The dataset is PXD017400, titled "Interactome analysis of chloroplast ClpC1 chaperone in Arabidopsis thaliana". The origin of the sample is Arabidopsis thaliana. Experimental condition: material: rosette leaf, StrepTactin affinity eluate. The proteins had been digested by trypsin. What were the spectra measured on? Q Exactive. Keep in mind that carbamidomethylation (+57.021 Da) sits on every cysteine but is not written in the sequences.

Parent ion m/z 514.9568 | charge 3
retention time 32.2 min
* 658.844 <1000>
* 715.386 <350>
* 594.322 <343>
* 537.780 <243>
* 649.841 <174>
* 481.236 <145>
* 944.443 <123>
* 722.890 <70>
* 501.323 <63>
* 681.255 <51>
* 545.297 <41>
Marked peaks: y4 at 501.323, y8 2+ at 481.236, y9 2+ at 537.780, y10 2+ at 594.322, y11 2+ at 658.844, y12 2+ at 715.386, y8-NH3 at 944.443, y11-H2O 2+ at 649.841
Plausible peptides:
- LLELISEEDRGLR, almost certain
Mass error: +4.7 ppm | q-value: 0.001 | Order not shown by the fragments: S6-D9, R10-R13